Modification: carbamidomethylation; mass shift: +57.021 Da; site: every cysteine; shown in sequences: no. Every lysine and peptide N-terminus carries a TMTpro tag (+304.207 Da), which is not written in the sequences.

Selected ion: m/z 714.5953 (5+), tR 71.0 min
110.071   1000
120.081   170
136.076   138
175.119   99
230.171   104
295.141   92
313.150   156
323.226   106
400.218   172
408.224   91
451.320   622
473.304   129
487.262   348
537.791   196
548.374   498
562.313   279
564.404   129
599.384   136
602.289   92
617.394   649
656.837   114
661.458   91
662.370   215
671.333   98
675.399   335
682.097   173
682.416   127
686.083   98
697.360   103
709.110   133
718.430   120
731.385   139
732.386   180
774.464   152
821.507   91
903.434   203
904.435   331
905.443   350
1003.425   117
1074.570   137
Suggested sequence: EQLVDQGIMPPLKS[Phospho]PAAFHEQIK
Posterior probability: 90%
Lower-ranked matches: none
Modifications: phosphorylation on S14; Formula: C140[13C]21H262N33[15N]6O46PS; Theoretical neutral mass: 3567.9346 Da; Mass error: +1.5 ppm; Matched intensity: 35%; From protein: Myocardin-related transcription factor B (MRTFB, Q9ULH7); Stretches of unproven order: E1-Q2, D5-G7, I8-H19, E20-Q21
Interpreted peaks: {"immonium H": 110.071, "immonium F": 120.081, "y1": 451.320, "b2": 562.313, "y2": 564.404, "b3": 675.399, "internal-KS[Phospho]P": 697.360, "b4": 774.464, "y4": 821.507, "b7": 1074.570}

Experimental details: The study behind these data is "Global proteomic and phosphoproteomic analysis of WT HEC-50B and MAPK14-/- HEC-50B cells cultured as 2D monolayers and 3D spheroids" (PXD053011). The analysed material came from Homo sapiens. Recorded for this sample: strain: HEC-50B; material: cells; time: 12 days culture; extract: phosphopeptides (Fe-NTA enrichment); mixed conditions: wild type and MAPK14 knockout, 2D monolayer and 3D spheroid; fraction: 3. Proteolytic enzyme: trypsin. Instrument: Orbitrap Exploris 480; fragmentation: HCD.